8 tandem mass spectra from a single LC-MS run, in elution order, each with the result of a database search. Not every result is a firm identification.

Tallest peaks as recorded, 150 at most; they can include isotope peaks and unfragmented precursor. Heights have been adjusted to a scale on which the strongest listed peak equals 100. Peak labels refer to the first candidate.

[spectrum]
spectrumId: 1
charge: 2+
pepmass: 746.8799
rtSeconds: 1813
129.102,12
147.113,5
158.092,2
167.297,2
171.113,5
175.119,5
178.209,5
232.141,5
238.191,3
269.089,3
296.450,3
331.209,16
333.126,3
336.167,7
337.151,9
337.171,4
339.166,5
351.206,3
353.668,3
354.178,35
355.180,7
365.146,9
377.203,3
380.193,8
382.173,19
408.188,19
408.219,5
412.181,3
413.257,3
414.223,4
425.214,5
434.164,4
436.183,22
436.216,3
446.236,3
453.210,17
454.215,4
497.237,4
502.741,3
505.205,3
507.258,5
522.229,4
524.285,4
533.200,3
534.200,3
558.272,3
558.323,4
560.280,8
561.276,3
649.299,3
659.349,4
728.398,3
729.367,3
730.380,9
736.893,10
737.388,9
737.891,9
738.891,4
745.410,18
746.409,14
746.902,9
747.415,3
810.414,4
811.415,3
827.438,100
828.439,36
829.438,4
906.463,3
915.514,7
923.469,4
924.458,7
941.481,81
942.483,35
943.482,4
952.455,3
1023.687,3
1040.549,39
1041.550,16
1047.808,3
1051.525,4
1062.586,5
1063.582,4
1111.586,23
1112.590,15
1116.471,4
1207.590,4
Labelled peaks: 175.119 is y1, 232.141 is y2, 331.209 is y3, 446.236 is y4, 560.280 is y5, 659.349 is y6, 730.380 is y7, 827.438 is y8, 414.223 is y8++, 941.481 is y9, 1040.549 is y10, 1111.586 is y11, 269.089 is b3, 382.173 is b4, 453.210 is b5, 158.092 is y1-NH3, 810.414 is y8-NH3, 923.469 is y9-H2O, 924.458 is y9-NH3, 365.146 is b4-NH3, 436.183 is b5-NH3, 649.299 is b7-NH3, 354.178 is a4, 425.214 is a5, 171.113 is internal-GL, 497.237 is internal-PAVND, 355.180 is a4 13C, 454.215 is b5 13C, 811.415 is y8-NH3 13C, 828.439 is y8 13C, 829.438 is y8 13C2, 942.483 is y9 13C, 943.482 is y9 13C2, 1041.550 is y10 13C, 1112.590 is y11 13C
First choice: N[Ammonia-loss]NGLAVNPAVNDVGR [35%] or NN[Ammonia-loss]GLAVNPAVNDVGR [35%]
The fragments leave the site open.
Measured neutral mass: 1491.745 Da

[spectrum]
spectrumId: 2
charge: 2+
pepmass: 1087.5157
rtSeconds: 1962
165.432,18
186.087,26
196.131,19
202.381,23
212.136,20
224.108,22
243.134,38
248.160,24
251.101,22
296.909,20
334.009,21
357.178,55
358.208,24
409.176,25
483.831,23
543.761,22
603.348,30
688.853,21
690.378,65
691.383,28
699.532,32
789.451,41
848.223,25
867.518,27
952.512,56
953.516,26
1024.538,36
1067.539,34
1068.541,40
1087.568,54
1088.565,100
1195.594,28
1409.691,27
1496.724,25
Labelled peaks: 248.160 is y2, 603.348 is y5, 690.378 is y6, 789.451 is y7, 952.512 is y8, 1067.539 is y9, 1195.594 is y10, 1409.691 is y12, 1496.724 is y13, 243.134 is b2, 357.178 is b3, 358.208 is y3-H2O, 186.087 is internal-NA, 251.101 is internal-SY, 691.383 is y6 13C, 953.516 is y8 13C, 1068.541 is y9 13C
First choice: IENASYSDVQN[Deamidated]YVSNLQTK [98%]
PTMs: deamidation on N11
Monoisotopic mass: 2173.0175 Da
Error: -0.3 ppm
Measured neutral mass: 2173.017 Da
Stretches of unproven order: I1-E2, A4-Y6, D8-V9, N15-Q17, T18-K19

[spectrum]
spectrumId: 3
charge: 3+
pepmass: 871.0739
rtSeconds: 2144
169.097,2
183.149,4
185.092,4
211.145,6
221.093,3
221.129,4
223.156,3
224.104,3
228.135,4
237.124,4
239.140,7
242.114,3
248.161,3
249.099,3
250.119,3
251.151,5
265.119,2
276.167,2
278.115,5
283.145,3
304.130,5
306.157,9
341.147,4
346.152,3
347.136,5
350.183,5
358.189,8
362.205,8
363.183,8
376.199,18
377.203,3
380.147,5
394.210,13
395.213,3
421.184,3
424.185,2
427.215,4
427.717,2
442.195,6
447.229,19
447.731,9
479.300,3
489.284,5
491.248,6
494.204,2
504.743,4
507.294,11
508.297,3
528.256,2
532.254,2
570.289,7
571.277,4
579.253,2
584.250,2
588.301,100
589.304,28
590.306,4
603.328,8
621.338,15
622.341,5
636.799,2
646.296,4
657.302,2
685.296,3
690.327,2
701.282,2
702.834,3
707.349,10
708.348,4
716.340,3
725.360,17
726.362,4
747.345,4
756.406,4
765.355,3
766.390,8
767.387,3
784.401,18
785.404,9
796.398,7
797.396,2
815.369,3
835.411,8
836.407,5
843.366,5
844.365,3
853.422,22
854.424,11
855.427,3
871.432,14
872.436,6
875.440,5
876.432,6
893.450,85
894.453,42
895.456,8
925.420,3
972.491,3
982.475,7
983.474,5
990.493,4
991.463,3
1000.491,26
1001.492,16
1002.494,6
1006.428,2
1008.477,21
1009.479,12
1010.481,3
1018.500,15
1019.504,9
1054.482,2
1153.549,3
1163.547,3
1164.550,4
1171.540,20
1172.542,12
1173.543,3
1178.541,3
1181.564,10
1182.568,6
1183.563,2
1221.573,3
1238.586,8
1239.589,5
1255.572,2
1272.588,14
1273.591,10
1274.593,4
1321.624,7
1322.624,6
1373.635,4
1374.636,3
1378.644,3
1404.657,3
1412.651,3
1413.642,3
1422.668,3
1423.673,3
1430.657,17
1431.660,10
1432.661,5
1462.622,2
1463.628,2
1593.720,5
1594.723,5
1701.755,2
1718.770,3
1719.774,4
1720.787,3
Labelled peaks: 248.161 is y2, 362.205 is y3, 491.248 is y4, 588.301 is y5, 725.360 is y6, 363.183 is y6++, 796.398 is y7, 893.450 is y8, 447.229 is y8++, 1008.477 is y9, 504.743 is y9++, 1171.540 is y10, 1272.588 is y11, 636.799 is y11++, 1373.635 is y12, 1430.657 is y13, 1593.720 is y14, 394.210 is b3, 507.294 is b4, 621.338 is b5, 784.401 is b6, 1018.500 is b8, 1181.564 is b9, 1238.586 is b10, 1718.770 is b14, 237.124 is y4-H2O++, 570.289 is y5-H2O, 571.277 is y5-NH3, 707.349 is y6-H2O, 875.440 is y8-H2O, 876.432 is y8-NH3, 1255.572 is y11-NH3, 1412.651 is y13-H2O, 1413.642 is y13-NH3, 239.140 is b2-H2O, 376.199 is b3-H2O, 489.284 is b4-H2O, 603.328 is b5-H2O, 766.390 is b6-H2O, 853.422 is b7-H2O, 427.215 is b7-H2O++, 1000.491 is b8-H2O, 1163.547 is b9-H2O, 1164.550 is b9-NH3, 1321.624 is b11-H2O, 1422.668 is b12-H2O, 1701.755 is b14-NH3, 479.300 is a4, 756.406 is a6, 169.097 is internal-PA, 221.093 is internal-YG, 223.156 is internal-HL-CO, 228.135 is internal-LN, 250.119 is internal-NY-CO, 251.151 is internal-HL, 265.119 is internal-TY, 278.115 is internal-NY, 306.157 is internal-PAH, 341.147 is internal-PEN, 380.147 is internal-TYD, 421.184 is internal-DPAH, 442.195 is internal-PENT, 528.256 is internal-HLNY, 532.254 is internal-PAHPE, 646.296 is internal-PAHPEN, 377.203 is b3-H2O 13C, 395.213 is b3 13C, 427.717 is b7-H2O++ 13C, 447.731 is y8++ 13C, 508.297 is b4 13C, 589.304 is y5 13C, 590.306 is y5 13C2, 622.341 is b5 13C, 708.348 is y6-H2O 13C, 726.362 is y6 13C, 767.387 is b6-H2O 13C, 785.404 is b6 13C, 797.396 is y7 13C, 854.424 is b7-H2O 13C, 855.427 is b7-H2O 13C2, 894.453 is y8 13C, 895.456 is y8 13C2, 1001.492 is b8-H2O 13C, 1002.494 is b8-H2O 13C2, 1009.479 is y9 13C, 1010.481 is y9 13C2, 1019.504 is b8 13C, 1172.542 is y10 13C, 1173.543 is y10 13C2, 1182.568 is b9 13C, 1183.563 is b9 13C2, 1239.589 is b10 13C, 1273.591 is y11 13C, 1274.593 is y11 13C2, 1322.624 is b11-H2O 13C, 1374.636 is y12 13C, 1423.673 is b12-H2O 13C, 1431.660 is y13 13C, 1432.661 is y13 13C2, 1594.723 is y14 13C, 1719.774 is b14 13C, 1720.787 is b14 13C2
First choice: [Acetyl]-LTHLNYSFYGTTYDPAHPENTK [90%]
PTMs: acetylation on the N-terminus
Monoisotopic mass: 2610.2027 Da
Error: -1.1 ppm
Measured neutral mass: 2610.200 Da
Stretches of unproven order: L1-H3, S7-F8, T21-K22

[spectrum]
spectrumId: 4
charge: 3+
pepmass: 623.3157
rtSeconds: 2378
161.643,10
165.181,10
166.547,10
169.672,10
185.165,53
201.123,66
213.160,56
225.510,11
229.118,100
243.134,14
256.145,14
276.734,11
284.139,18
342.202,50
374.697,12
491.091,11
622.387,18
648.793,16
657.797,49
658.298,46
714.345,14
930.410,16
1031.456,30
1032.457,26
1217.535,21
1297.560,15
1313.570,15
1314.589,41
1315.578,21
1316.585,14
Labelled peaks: 930.410 is y7, 1031.456 is y8, 1217.535 is y9, 1314.589 is y10, 657.797 is y10++, 714.345 is y11++, 229.118 is b2, 342.202 is b3, 1297.560 is y10-NH3, 648.793 is y10-H2O++, 201.123 is a2, 185.165 is internal-LV-CO, 213.160 is internal-LV, 243.134 is internal-EL, 256.145 is internal-PW-CO, 284.139 is internal-PW, 658.298 is y10++ 13C, 1032.457 is y8 13C
First choice: VELVLPWTDNTHNW[Oxidation]K [60%] or VELVLPWTDNTH[Oxidation]NWK [5%] or VEIVLPWTDNTH[Oxidation]NWK [5%]
Measured neutral mass: 1866.925 Da

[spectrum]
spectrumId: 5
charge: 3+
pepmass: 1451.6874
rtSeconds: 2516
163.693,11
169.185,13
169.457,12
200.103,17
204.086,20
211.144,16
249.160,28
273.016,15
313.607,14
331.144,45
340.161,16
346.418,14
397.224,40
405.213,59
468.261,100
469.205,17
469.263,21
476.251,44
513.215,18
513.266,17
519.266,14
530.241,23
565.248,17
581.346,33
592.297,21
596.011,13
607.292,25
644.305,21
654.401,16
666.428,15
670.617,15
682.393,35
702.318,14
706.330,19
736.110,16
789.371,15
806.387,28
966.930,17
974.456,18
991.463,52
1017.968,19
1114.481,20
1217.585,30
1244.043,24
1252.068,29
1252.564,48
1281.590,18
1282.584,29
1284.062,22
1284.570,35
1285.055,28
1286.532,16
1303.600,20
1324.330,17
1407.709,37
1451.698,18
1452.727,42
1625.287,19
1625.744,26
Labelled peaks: 592.297 is y5, 706.330 is y6, 1281.590 is y11, 1114.481 is y19++, 1284.062 is y22++, 405.213 is b3, 476.251 is b4, 607.292 is b5, 806.387 is b7, 991.463 is b9, 1217.585 is y11-CH4SO, 1252.068 is y22-CH4SO++, 789.371 is b7-NH3, 249.160 is a2, 331.144 is internal-QAM, 340.161 is internal-PQN, 397.224 is internal-PIW, 468.261 is internal-PIWA, 469.205 is internal-PQNE, 581.346 is internal-PIWAI, 682.393 is internal-PIWAIT, 469.263 is internal-PIWA 13C, 1252.564 is y22-CH4SO++ 13C, 1282.584 is y11 13C, 1284.570 is y22++ 13C
First choice: YLQAMQAQGIPIWAITPQNEPENPHNEPSM[Oxidation]LMNSTEQK selected as M+1 [45%] or YLQAMQAQGIPIWAITPQNEPENPHNEPSMLM[Oxidation]NSTEQK selected as M+1 [40%]
The fragments leave the site open.
Measured neutral mass: 4352.040 Da (M+1 peak)

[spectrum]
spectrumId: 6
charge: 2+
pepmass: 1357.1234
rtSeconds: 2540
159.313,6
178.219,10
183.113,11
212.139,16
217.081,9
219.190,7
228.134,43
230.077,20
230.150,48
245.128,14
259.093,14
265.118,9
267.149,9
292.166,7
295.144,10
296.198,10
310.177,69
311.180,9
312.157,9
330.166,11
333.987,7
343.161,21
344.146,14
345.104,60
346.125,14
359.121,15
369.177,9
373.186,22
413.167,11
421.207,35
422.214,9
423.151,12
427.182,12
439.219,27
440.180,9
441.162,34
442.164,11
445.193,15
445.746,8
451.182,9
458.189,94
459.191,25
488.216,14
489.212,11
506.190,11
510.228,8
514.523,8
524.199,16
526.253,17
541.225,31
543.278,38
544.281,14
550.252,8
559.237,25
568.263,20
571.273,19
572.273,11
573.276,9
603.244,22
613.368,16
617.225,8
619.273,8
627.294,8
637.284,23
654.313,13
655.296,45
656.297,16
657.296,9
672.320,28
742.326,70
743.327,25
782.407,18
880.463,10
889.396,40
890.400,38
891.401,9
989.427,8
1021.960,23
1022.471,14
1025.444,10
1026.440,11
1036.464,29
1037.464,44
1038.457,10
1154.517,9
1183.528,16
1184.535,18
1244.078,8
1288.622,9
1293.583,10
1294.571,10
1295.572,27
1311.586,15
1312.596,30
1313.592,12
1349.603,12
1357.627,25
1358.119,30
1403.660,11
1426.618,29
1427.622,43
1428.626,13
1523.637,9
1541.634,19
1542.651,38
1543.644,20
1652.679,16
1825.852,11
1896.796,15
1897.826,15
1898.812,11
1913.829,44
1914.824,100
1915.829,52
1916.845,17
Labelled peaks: 310.177 is y2, 439.219 is y3, 568.263 is y4, 655.296 is y5, 742.326 is y6, 889.396 is y7, 1036.464 is y8, 1183.528 is y9, 1311.586 is y10, 1426.618 is y11, 1541.634 is y12, 1913.829 is y15, 228.134 is b2, 343.161 is b3, 458.189 is b4, 571.273 is b5, 672.320 is b6, 292.166 is y2-H2O, 421.207 is y3-H2O, 550.252 is y4-H2O, 637.284 is y5-H2O, 1293.583 is y10-H2O, 1294.571 is y10-NH3, 1523.637 is y12-H2O, 1652.679 is y13-NH3, 1896.796 is y15-NH3, 440.180 is b4-H2O, 441.162 is b4-NH3, 654.313 is b6-H2O, 782.407 is b7-H2O, 543.278 is a5, 212.139 is internal-TK-H2O, 217.081 is internal-SE, 230.077 is internal-ND, 230.150 is internal-TK, 245.128 is internal-PF, 259.093 is internal-EE, 267.149 is internal-FF-CO, 295.144 is internal-FF, 312.157 is internal-DLT-H2O, 330.166 is internal-DLT, 344.146 is internal-DDL, 345.104 is internal-NDD, 346.125 is internal-SEE, 359.121 is internal-QN[Deamidated]D, 373.186 is internal-PFQ, 445.193 is internal-DDLT, 451.182 is internal-FSSE, 488.216 is internal-PFQN[Deamidated], 506.190 is internal-FQN[Deamidated]D, 603.244 is internal-PFQN[Deamidated]D, 311.180 is y2 13C, 422.214 is y3-H2O 13C, 442.164 is b4-NH3 13C, 459.191 is b4 13C, 544.281 is a5 13C, 572.273 is b5 13C, 656.297 is y5 13C, 657.296 is y5 13C2, 743.327 is y6 13C, 890.400 is y7 13C, 891.401 is y7 13C2, 1184.535 is y9 13C, 1427.622 is y11 13C, 1428.626 is y11 13C2
First choice: LNDDLTKPFQN[Deamidated]DQFFFSSEEYK [98%]
PTMs: deamidation on N11
Monoisotopic mass: 2712.2231 Da
Error: +3.4 ppm
Measured neutral mass: 2712.232 Da
Stretches of unproven order: L1-N2, P8-Q10, Y21-K22

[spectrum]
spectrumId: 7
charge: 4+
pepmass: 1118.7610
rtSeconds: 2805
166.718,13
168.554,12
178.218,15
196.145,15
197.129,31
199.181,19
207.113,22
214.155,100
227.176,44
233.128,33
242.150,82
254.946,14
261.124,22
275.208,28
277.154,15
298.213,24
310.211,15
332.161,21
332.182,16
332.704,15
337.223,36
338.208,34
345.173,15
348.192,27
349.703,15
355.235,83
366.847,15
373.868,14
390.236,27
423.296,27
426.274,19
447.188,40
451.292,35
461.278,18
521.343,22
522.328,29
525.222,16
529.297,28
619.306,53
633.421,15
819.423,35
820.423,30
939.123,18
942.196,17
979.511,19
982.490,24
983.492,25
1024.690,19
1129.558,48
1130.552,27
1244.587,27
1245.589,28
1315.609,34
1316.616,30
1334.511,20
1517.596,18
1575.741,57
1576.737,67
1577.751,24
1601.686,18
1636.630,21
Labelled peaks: 275.208 is y2, 390.236 is y3, 619.306 is y5, 819.423 is y7, 982.490 is y8, 1129.558 is y9, 1244.587 is y10, 1315.609 is y11, 1575.741 is y13, 242.150 is b2, 355.235 is b3, 337.223 is b3-H2O, 338.208 is b3-NH3, 451.292 is b4-NH3, 521.343 is b5-H2O, 522.328 is b5-NH3, 214.155 is a2, 199.181 is internal-IL-CO, 227.176 is internal-IL, 233.128 is internal-PY-CO, 261.124 is internal-PY, 277.154 is internal-YI, 298.213 is internal-LIA, 332.161 is internal-PYA, 348.192 is internal-IAY, 447.188 is internal-PYAD, 461.278 is internal-LIAY, 820.423 is y7 13C, 983.492 is y8 13C, 1130.552 is y9 13C, 1245.589 is y10 13C, 1316.616 is y11 13C, 1576.737 is y13 13C, 1577.751 is y13 13C2
First choice: QILIAYITGATN[Deamidated]GWDHNYDALTM[Oxidation]DSNPYADFYSINDDKK selected as M+1 [65%] or QILIAYITGATNGWDHN[Deamidated]YDALTM[Oxidation]DSNPYADFYSINDDKK selected as M+1 [10%] or QILIAYITGATNGWDHNYDALTM[Oxidation]DSN[Deamidated]PYADFYSINDDKK selected as M+1 [10%]
Measured neutral mass: 4471.015 Da (M+1 peak)

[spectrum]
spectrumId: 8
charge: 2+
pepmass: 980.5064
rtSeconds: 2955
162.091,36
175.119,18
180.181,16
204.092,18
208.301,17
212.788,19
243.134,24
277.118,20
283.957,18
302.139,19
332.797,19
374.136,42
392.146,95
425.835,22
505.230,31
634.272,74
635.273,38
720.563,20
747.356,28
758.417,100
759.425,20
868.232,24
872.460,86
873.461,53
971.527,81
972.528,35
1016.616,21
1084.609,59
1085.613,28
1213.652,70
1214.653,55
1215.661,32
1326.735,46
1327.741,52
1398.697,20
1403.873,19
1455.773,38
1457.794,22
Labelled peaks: 175.119 is y1, 758.417 is y7, 872.460 is y8, 971.527 is y9, 1084.609 is y10, 1213.652 is y11, 1326.735 is y12, 1455.773 is y13, 277.118 is b2, 392.146 is b3, 505.230 is b4, 634.272 is b5, 747.356 is b6, 374.136 is b3-H2O, 162.091 is a1, 243.134 is internal-LE, 635.273 is b5 13C, 759.425 is y7 13C, 873.461 is y8 13C, 972.528 is y9 13C, 1085.613 is y10 13C, 1214.653 is y11 13C, 1215.661 is y11 13C2, 1327.741 is y12 13C
First choice: [Acetyl]-FSDLEIEIVNPQGTTVR [85%]
PTMs: acetylation on the N-terminus
Monoisotopic mass: 1958.9949 Da
Error: +1.7 ppm
Measured neutral mass: 1958.998 Da
Stretches of unproven order: F1-S2, P11-V16

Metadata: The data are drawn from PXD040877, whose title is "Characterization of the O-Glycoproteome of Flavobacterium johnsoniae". Species: Flavobacterium johnsoniae UW101. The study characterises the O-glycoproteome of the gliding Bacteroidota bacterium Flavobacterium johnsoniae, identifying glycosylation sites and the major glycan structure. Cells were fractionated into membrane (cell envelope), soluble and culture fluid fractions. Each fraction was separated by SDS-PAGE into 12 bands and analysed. Cleaved with trypsin. Instrument of acquisition: Orbitrap Fusion Lumos.